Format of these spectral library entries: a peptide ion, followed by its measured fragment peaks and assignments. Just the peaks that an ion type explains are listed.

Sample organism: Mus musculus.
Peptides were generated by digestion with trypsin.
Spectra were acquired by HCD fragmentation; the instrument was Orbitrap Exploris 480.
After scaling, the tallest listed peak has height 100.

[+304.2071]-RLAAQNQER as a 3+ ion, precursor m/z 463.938
  158.093|24 "y1-17"
  175.120|100 "y1"
  231.163|8 "b1(2+)"
  286.153|6 "y2-18"
  287.137|4 "y2-17"
  305.216|10 "tag ion"
  358.743|8 "b4(2+)"
  422.773|8 "b5(2+)"
  432.223|6 "y3"
  479.795|11 "b6(2+)"
  529.240|6 "y4-17"
  543.827|8 "b7(2+)"
  546.266|16 "y4"
  557.377|23 "b2-17"
  628.415|16 "b3-17"
  657.298|11 "y5-17"
  674.327|15 "y5"
  699.453|9 "b4-17"
  728.336|5 "y6-17"
  745.364|27 "y6"
  799.379|4 "y7-17"
  816.401|27 "y7"
  929.486|32 "y8"
Confidence: 99%